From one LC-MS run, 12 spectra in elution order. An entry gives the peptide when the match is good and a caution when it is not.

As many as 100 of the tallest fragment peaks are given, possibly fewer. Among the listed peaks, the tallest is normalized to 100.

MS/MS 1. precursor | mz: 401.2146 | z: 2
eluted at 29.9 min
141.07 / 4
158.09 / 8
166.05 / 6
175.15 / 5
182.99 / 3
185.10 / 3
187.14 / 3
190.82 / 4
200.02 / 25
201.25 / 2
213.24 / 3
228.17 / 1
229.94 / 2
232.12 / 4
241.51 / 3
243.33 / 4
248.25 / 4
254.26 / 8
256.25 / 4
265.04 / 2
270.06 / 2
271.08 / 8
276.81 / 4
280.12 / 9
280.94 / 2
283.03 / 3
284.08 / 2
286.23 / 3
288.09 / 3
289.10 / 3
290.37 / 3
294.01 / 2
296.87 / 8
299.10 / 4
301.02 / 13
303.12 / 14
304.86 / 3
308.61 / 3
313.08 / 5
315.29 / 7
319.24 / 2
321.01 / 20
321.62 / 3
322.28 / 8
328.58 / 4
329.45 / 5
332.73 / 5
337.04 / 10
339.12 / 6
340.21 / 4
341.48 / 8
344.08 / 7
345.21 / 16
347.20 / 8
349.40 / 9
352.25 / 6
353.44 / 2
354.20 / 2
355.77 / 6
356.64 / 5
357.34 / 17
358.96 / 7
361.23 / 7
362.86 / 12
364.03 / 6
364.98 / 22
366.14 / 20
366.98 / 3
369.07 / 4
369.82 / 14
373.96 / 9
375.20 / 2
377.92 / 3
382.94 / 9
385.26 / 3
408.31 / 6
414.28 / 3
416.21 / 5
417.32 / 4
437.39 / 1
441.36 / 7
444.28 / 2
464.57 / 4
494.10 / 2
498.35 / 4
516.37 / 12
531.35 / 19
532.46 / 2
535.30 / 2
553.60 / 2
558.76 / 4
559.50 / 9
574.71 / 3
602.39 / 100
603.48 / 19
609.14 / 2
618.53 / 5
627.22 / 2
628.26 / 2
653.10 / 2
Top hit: AQADLQR
How sure: 90%
Precursor error: +0.7 ppm | Residues whose order the peaks leave open: A1-Q2
Peak annotations:
175.15  y1 +R
303.12  y2 +Q
416.21  y3 +L
531.35  y4 +D
602.39  y5 +A
200.02  b2 +AQ
271.08  b3 +A
627.22  b6 +DLQ
158.09  y1-17
182.99  b2-17
369.07  b4-17
532.46  y4+i
603.48  y5+i

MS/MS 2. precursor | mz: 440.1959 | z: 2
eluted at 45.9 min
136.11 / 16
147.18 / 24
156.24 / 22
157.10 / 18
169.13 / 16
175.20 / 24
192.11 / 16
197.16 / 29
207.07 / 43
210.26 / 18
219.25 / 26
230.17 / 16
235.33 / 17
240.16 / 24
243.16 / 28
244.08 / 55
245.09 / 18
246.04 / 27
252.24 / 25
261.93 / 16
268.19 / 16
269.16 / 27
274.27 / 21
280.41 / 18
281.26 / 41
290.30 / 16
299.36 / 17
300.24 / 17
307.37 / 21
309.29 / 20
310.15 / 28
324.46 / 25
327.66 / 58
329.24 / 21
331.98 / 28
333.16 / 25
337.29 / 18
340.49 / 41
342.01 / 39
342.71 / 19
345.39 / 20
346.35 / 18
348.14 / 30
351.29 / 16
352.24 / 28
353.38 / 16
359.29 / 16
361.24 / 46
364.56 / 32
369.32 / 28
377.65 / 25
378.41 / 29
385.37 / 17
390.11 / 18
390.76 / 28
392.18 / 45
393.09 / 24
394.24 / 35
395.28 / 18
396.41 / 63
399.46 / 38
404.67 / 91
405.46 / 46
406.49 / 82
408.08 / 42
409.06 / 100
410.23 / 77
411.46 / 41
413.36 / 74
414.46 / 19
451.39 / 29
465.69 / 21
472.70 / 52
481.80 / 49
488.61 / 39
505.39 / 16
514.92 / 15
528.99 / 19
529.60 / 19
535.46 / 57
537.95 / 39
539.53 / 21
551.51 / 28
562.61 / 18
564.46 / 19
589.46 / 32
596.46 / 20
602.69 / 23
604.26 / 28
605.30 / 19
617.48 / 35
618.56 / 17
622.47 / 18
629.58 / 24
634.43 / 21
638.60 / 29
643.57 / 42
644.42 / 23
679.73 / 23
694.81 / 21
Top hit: unidentified

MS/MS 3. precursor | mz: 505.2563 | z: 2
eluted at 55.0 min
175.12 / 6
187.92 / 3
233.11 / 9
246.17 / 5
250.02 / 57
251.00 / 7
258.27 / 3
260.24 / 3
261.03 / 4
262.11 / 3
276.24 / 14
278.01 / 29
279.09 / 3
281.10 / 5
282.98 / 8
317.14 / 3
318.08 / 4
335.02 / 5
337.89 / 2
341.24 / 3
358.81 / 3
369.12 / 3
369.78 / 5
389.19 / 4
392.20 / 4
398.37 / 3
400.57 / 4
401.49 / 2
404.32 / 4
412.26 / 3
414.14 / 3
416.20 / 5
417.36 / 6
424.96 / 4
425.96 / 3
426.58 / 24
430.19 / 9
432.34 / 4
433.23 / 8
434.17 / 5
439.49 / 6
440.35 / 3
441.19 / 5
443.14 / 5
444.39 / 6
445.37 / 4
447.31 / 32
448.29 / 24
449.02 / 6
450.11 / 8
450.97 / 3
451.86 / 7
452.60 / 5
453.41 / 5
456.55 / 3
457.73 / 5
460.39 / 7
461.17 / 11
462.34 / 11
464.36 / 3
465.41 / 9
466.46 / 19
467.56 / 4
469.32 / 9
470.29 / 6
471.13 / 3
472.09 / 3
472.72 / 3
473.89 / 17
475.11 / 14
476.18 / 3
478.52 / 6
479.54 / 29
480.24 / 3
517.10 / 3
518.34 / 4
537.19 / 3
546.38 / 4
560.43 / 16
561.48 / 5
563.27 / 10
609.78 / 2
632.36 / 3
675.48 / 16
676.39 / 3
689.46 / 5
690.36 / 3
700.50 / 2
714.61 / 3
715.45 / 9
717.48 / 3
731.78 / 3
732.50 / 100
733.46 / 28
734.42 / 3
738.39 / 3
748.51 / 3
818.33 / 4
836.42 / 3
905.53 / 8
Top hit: GGYGEVSKGR
How sure: 80%
Peak annotations:
175.12  y1 +R
447.31  y4 +SKG
546.38  y5 +V
675.48  y6 +E
732.50  y7 +G
278.01  b3 +GGY
464.36  b5 +GE
563.27  b6 +V
430.19  y4-17
715.45  y7-17
260.24  b3-18
317.14  b4-18
632.36  b7-18
250.02  a3
676.39  y6+i
733.46  y7+i

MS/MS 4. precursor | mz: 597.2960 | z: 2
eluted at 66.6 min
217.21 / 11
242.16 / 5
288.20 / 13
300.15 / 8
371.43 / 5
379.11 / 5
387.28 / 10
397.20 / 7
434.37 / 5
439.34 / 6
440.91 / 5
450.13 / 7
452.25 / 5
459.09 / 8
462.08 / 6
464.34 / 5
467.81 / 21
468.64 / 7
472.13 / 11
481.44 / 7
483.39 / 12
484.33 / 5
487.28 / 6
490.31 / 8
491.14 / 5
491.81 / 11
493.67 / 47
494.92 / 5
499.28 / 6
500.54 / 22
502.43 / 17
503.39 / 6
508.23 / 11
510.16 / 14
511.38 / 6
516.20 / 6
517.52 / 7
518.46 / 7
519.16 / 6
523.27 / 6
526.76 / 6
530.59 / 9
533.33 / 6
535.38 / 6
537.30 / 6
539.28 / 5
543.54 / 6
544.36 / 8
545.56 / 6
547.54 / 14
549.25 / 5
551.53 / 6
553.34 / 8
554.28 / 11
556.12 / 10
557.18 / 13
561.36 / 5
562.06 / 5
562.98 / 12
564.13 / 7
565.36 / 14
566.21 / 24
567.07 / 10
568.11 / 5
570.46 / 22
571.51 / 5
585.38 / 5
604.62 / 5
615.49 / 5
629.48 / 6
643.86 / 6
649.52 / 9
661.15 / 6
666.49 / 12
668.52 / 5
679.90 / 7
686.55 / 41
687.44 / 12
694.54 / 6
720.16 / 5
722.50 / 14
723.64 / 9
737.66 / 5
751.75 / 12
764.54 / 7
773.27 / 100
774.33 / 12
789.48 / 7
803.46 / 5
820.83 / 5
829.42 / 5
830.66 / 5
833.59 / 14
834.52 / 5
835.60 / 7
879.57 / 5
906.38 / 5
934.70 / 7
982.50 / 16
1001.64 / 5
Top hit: DGSTM(ox)GEIVLR
How sure: 95%
Precursor error: +1.4 ppm | Residues whose order the peaks leave open: D1-S3, L10-R11
Peak annotations:
288.20  y2 +LR
387.28  y3 +V
500.54  y4 +I
629.48  y5 +E
686.55  y6 +G
833.59  y7 +M(ox)
934.70  y8 +T
467.81  y8^2
508.23  b5
565.36  b6 +G
906.38  b9 +EIV
483.39  y4-17
668.52  y6-18
242.16  b3-18
490.31  b5-18
789.48  b8-18
1001.64  b10-18
484.33  y4-17+i
687.44  y6+i
834.52  y7+i

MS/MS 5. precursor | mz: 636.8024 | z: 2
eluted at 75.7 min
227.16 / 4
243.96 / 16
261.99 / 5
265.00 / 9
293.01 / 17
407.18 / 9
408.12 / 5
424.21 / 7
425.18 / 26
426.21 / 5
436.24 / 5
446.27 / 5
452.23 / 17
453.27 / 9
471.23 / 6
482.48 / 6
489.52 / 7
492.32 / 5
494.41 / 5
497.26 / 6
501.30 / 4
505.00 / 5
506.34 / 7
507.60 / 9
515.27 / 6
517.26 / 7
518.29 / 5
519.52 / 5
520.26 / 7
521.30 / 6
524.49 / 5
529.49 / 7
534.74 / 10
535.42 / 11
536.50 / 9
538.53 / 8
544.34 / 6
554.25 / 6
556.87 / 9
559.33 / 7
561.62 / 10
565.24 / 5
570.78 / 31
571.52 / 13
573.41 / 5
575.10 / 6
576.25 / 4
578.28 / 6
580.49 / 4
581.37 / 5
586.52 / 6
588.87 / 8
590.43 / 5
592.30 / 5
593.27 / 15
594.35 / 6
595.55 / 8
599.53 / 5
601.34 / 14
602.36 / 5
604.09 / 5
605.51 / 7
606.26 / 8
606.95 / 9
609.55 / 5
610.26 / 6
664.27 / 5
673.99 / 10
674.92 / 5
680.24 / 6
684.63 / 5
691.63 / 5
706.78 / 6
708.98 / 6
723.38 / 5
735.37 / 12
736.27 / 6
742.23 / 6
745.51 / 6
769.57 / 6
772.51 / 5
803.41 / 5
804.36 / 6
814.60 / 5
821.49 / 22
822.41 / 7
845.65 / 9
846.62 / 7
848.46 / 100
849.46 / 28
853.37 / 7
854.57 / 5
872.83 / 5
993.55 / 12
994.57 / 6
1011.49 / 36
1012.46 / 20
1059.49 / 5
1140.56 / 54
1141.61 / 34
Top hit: SNLHPWIYEN
How sure: 90%
Precursor error: -2.5 ppm | Residues whose order the peaks leave open: N2-H4, P5-W6
Peak annotations:
425.18  y3 +YEN
821.49  y6 +PWI
593.27  y9^2 +NLH
452.23  b4
735.37  b6 +PW
848.46  b7 +I
1011.49  b8 +Y
1140.56  b9 +E
570.78  b9^2
407.18  y3-18
520.26  y4-18
803.41  y6-18
804.36  y6-17
993.55  b8-18
424.21  a4
426.21  y3+i
736.27  b6+i
822.41  y6+i
849.46  b7+i
1012.46  b8+i
1141.61  b9+i

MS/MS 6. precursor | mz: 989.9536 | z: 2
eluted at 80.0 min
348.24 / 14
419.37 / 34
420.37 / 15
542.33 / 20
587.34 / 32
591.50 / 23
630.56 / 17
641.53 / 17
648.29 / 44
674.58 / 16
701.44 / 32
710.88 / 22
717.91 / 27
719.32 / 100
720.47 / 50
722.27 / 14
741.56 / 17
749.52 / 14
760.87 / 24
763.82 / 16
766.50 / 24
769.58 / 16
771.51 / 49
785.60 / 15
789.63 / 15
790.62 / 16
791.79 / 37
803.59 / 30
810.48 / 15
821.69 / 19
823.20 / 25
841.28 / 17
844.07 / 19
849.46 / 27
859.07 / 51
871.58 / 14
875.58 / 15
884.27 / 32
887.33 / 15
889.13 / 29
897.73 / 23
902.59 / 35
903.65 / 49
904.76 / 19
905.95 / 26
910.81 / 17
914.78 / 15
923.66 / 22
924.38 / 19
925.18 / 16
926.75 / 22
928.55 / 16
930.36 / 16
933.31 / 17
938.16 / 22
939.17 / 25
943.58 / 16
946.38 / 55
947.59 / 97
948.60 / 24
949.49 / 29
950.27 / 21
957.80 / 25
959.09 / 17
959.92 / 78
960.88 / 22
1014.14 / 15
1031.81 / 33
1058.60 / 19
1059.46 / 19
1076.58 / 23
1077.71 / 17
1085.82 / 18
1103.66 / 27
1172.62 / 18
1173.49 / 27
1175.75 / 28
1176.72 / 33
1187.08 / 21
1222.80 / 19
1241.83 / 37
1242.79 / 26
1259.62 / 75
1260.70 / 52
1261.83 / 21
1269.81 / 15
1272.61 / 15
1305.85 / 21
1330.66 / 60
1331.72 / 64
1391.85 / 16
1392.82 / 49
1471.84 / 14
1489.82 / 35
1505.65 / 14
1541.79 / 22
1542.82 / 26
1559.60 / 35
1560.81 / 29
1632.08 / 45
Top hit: unidentified

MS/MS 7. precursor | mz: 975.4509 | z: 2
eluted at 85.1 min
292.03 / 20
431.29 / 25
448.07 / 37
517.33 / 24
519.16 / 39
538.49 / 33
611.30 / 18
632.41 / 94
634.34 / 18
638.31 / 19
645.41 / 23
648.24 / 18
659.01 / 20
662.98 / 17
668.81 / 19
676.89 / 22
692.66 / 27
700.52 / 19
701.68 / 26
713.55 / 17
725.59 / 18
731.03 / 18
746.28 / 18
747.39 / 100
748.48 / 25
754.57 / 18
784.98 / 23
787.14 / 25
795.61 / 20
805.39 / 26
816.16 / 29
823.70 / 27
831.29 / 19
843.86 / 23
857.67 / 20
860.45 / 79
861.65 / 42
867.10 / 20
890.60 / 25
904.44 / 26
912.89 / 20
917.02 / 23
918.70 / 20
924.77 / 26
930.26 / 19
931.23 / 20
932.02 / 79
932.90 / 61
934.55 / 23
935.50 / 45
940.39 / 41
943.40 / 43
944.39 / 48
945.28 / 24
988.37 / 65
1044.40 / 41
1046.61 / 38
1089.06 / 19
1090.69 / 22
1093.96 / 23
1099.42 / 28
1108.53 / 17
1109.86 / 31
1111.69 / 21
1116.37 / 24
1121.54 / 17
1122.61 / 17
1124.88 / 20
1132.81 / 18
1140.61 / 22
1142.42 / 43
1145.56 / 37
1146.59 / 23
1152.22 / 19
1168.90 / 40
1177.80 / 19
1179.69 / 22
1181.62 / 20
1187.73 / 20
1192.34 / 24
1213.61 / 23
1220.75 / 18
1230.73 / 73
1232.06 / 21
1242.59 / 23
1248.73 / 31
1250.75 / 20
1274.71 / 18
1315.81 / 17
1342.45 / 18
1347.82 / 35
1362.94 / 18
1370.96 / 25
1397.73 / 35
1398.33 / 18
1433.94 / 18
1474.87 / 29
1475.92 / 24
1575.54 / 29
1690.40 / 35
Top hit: GM(ox)GLTDENQGAIDLAWSR
How sure: 95%
Precursor error: -3.9 ppm | Residues whose order the peaks leave open: G1-L4, D6-E7, G10-A11, W16-R18
Peak annotations:
448.07  y3 +WSR
519.16  y4 +A
632.41  y5 +L
747.39  y6 +D
860.45  y7 +I
988.37  y9 +GA
1116.37  y10 +Q
1230.73  y11 +N
1474.87  y13 +DE
1575.54  y14 +T
431.29  y3-17
1213.61  y11-17
816.16  b8-18
944.39  b9-18
748.48  y6+i
945.28  b9-18+i
1475.92  y13+i

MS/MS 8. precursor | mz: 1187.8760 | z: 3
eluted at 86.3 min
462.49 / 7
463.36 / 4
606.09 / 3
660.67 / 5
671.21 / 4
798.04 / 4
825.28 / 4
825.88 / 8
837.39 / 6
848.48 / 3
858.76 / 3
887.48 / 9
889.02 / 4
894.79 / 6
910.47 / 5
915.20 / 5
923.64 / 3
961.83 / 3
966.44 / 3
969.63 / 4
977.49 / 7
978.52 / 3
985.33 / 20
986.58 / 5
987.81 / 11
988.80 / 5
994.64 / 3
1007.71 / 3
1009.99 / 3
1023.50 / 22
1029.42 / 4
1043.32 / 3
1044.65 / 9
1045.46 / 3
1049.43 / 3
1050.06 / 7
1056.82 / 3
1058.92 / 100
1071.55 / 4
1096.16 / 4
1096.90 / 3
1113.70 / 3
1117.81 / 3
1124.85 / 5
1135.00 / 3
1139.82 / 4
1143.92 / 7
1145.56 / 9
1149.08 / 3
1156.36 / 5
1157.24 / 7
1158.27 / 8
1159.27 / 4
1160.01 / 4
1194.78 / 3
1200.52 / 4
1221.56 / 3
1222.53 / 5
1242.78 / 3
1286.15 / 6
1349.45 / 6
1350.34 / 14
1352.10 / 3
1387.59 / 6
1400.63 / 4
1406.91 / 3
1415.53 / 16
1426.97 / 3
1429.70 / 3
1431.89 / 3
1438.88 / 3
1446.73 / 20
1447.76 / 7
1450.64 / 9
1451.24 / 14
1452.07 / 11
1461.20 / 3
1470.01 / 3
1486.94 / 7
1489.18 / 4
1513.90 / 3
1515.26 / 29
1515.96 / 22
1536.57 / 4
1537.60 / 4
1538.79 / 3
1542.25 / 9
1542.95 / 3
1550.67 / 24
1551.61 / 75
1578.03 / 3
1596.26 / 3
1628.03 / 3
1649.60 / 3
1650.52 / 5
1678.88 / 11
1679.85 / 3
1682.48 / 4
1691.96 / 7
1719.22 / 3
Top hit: LSGDDVGELHYHYYPVQAAPVEQEMAEAPSAST
How sure: 90%
Precursor error: +0.6 ppm | Residues whose order the peaks leave open: L1-Y13, Y14-V16, P20-M25, A26-E27, P29-T33
Peak annotations:
462.49  y5
1446.73  y14
1486.94  b13
923.64  b16^2 +YPV
987.81  b17^2 +Q
1058.92  b19^2 +AA
1415.53  b25^2
1515.26  b27^2 +AE
1550.67  b28^2 +A
1450.64  b26^2 or y26-18^2
1447.76  y14+i

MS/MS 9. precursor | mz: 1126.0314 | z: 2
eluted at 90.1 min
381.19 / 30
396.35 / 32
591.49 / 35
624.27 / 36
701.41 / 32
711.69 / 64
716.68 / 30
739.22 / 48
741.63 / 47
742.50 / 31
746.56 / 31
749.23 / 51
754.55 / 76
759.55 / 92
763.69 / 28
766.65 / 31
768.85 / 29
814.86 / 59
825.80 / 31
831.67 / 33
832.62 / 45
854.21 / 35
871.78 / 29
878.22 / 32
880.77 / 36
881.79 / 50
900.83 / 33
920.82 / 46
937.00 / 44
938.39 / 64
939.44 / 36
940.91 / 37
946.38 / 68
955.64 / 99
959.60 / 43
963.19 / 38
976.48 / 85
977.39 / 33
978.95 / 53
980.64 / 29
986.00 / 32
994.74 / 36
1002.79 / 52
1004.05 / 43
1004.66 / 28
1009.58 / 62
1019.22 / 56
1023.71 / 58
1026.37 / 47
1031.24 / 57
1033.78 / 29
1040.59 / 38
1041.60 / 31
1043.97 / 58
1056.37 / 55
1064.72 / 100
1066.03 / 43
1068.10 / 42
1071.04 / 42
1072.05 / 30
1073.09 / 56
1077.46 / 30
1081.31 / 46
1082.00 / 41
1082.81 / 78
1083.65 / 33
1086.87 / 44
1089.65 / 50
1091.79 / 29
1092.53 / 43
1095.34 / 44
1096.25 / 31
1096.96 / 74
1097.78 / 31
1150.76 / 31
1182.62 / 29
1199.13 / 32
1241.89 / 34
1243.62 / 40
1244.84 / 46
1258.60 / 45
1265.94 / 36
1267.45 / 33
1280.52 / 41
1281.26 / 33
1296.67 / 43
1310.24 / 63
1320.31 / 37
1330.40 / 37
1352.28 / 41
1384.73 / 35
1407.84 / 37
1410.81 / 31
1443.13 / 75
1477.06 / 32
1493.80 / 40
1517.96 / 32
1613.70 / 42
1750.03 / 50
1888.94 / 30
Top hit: unknown

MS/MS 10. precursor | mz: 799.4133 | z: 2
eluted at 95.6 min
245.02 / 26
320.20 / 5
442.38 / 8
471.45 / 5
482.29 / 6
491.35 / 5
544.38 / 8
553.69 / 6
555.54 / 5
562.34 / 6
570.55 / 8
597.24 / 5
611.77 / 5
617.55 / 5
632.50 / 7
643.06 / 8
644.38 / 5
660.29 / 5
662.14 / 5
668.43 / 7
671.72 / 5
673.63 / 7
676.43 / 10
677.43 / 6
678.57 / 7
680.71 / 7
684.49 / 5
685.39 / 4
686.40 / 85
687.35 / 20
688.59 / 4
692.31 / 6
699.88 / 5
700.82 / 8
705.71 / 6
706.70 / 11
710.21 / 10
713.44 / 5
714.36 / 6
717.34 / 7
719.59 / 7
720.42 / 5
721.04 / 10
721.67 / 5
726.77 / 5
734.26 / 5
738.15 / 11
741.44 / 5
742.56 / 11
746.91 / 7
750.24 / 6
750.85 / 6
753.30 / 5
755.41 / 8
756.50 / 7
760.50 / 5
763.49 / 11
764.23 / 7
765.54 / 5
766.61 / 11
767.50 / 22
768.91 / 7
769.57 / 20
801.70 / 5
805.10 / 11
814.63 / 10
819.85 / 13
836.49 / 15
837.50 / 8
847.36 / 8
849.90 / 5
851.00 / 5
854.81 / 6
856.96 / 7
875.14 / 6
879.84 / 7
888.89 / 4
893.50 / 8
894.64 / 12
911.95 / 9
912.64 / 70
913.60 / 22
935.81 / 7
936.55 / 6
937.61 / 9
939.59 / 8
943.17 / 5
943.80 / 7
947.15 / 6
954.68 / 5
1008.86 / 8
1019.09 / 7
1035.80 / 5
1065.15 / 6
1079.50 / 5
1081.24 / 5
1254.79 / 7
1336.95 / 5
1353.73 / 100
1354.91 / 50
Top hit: ILVESLEQPMNVPE
How sure: 55%
Peak annotations:
245.02  y2 +PE
686.40  y6
814.63  y7 +Q
912.64  b8
1254.79  b11 +PMN
1353.73  b12 +V
668.43  y6-18
766.61  b7-18
894.64  b8-18
687.35  y6+i
913.60  b8+i
1354.91  b12+i

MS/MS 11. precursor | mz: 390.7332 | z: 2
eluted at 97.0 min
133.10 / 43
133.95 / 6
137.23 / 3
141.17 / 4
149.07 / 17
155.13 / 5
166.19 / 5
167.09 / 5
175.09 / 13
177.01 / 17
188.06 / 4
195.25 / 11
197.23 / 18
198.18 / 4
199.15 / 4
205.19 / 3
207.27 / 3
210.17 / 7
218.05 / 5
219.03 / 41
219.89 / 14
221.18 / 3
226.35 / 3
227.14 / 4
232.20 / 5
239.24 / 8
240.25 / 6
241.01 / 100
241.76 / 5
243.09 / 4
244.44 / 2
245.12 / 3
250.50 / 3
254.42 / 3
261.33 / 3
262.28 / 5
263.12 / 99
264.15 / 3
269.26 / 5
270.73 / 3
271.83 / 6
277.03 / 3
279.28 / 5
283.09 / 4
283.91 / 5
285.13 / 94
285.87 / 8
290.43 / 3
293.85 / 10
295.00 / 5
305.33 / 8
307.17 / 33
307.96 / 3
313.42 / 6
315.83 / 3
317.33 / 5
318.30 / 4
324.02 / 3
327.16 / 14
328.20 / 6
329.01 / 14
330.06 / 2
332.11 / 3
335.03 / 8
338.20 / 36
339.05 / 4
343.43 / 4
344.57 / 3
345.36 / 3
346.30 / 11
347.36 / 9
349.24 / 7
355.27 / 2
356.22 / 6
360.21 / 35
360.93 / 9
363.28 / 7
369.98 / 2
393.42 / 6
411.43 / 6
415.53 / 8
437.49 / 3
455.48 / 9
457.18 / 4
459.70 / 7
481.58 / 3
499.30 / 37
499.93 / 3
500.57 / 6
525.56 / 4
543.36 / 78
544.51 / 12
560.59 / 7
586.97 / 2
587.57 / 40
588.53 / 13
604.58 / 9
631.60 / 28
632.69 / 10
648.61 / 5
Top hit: no reliable match

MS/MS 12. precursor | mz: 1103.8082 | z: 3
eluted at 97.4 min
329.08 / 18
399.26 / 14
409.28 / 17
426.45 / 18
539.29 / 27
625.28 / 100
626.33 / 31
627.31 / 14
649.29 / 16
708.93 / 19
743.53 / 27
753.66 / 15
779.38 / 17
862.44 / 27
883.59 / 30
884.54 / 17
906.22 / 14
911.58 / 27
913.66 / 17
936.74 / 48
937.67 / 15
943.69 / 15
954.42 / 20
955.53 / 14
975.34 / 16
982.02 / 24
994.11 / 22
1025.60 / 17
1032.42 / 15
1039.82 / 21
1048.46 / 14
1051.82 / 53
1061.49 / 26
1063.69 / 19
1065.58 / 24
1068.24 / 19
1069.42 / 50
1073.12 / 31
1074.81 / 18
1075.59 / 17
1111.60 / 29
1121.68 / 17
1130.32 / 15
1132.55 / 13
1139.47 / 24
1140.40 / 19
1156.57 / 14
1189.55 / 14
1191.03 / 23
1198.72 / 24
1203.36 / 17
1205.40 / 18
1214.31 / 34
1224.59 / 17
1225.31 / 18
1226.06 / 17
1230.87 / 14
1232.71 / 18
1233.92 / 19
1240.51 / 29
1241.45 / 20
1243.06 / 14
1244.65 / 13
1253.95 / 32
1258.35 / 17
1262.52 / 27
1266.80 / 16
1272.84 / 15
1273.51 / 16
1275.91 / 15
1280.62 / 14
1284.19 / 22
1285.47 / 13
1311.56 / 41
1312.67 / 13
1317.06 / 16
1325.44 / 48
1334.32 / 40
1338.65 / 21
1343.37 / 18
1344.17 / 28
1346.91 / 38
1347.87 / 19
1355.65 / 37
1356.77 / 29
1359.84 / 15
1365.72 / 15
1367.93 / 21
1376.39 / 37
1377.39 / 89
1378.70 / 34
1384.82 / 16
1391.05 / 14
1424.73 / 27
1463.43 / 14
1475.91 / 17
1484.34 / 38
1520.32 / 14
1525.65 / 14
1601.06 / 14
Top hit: unknown

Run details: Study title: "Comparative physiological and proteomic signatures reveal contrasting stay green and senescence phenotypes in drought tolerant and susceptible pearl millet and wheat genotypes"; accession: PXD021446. Species listed for the study: Triticum aestivum and [Pennisetum] glaucum subsp. monodii. Comparative physiological and proteomic study of drought stress responses in drought-tolerant and susceptible genotypes of pearl millet (843-22B, ICTP8203) and wheat (White Fife, TRI 5630). Roots, leaves and seeds were collected from well-watered control and drought-stressed plants with four biological replicates per condition to define stay-green and senescence proteome signatures. Conditions of this sample: extract: total protein, SDS-PAGE pre-fractionated, in-gel tryptic digest. The digesting enzyme was trypsin. Instrument = LTQ Orbitrap Elite; fragmentation = CID. The fragment scans are low resolution (about ±0.5 m/z).